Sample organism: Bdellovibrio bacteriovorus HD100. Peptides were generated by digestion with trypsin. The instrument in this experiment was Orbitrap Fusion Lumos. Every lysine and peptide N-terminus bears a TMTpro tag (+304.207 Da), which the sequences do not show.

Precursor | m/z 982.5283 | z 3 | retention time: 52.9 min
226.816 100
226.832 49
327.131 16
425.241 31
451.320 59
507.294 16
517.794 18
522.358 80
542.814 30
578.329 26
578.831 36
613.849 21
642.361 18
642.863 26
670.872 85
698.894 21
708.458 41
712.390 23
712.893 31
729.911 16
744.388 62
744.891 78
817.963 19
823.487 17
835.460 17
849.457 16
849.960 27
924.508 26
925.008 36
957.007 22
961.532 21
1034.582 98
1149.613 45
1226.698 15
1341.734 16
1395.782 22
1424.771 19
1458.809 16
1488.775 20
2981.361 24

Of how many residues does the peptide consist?
It contains 26 residues.

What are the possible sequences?
RGAAPAAGGAAAGGM(ox)PLVDPNDSVAK
Estimated confidence: secure

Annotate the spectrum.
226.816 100 unknown
226.832 49 unknown
327.131 16 DPN internal
425.241 31 PLVD internal
451.320 59 y1
507.294 16 b9 2+
517.794 18 y7 2+
522.358 80 y2
542.814 30 b10 2+
578.329 26 b11 2+
578.831 36 b11 2+ isotope
613.849 21 b12 2+
642.361 18 b13 2+
642.863 26 b13 2+ isotope
670.872 85 b14 2+
698.894 21 unknown
708.458 41 y4
712.390 23 unknown
712.893 31 unknown
729.911 16 y11 2+
744.388 62 b15 2+
744.891 78 b15 2+ isotope
817.963 19 unknown
823.487 17 y5
835.460 17 unknown
849.457 16 b17 2+
849.960 27 b17 2+ isotope
924.508 26 unknown
925.008 36 unknown
957.007 22 unknown
961.532 21 unknown
1034.582 98 y7
1149.613 45 y8
1226.698 15 b12
1341.734 16 unknown
1395.782 22 unknown
1424.771 19 unknown
1458.809 16 y11
1488.775 20 unknown
2981.361 24 unknown

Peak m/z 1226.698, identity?
m/z 1226.698 represents b12, namely the first 12 residues (RGAAPAAGGAAA), charge 1+.

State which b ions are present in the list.
b9, b10, b11, b12, b13, b14, b15 and b17.

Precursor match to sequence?
The error is -1.9 ppm, given a calculated m/z of 982.5301.

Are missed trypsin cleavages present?
n = 1; after R1.